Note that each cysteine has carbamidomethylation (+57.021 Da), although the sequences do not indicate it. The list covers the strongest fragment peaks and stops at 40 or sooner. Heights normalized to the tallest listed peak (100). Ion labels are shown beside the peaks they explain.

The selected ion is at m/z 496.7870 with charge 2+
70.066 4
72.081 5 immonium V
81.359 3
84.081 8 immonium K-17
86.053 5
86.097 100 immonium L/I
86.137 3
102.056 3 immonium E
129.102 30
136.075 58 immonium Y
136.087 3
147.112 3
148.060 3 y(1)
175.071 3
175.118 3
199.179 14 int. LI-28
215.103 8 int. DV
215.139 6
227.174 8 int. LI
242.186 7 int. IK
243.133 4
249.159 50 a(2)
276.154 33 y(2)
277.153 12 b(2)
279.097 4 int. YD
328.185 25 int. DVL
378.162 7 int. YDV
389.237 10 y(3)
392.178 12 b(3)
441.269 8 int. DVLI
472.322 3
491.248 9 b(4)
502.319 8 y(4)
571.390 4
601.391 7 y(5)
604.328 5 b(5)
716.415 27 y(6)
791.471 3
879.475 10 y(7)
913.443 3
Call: LYDVLIKE (99%)
PTMs: none | Calculated monoisotopic mass: 991.5590 Da | Share of listed intensity explained: 85% | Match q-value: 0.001 | Protein match: Sucrase-isomaltase, intestinal (Mgam, A0A571BF69) | Specificity: one end was not made by the enzyme | Residues whose order the peaks leave open: none

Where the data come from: Recorded for this sample: strain: C57BL/6J; material: feces; treatment: 20% casein protein diet. The proteins had been digested by trypsin. The instrument was Q Exactive HF, and the fragmentation method was HCD.